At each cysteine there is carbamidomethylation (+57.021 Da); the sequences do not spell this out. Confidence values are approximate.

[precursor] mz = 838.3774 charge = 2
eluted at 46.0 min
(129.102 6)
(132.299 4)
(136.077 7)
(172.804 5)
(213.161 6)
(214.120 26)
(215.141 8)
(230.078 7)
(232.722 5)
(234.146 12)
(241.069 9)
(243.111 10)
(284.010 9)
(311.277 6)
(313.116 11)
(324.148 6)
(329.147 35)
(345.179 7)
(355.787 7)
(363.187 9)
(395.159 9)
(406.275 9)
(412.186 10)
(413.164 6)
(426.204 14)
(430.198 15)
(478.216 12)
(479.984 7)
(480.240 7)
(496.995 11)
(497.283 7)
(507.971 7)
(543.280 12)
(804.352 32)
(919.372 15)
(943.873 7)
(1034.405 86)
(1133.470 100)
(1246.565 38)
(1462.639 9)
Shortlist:
* VNN[+0.9840]TLVDDYYDESK (near certain)
PTMs: deamidation on N3; Elemental formula: C72H106N16O30; Precursor error: +8.5 ppm; Share of listed intensity explained: 75%; Organism: Homo sapiens; Observed mass: 1674.740 Da; Order taken from the database: V1-N2, S13-K14
Peak identities:
m/z 129.102: y1-H2O
m/z 136.077: imm. Y
m/z 213.161: LV internal
m/z 214.120: b2
m/z 215.141: TL internal
m/z 230.078: NN[+0.9840] internal
m/z 234.146: y2
m/z 329.147: b3
m/z 345.179: y3-H2O
m/z 363.187: y3
m/z 412.186: b4-H2O
m/z 413.164: b4-NH3
m/z 430.198: b4
m/z 478.216: y4
m/z 543.280: b5
m/z 804.352: y6
m/z 919.372: y7
m/z 1034.405: y8
m/z 1133.470: y9
m/z 1246.565: y10
m/z 1462.639: y12

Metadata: organism=Homo sapiens. Enzyme used for proteolysis: trypsin. Fragmentation: HCD.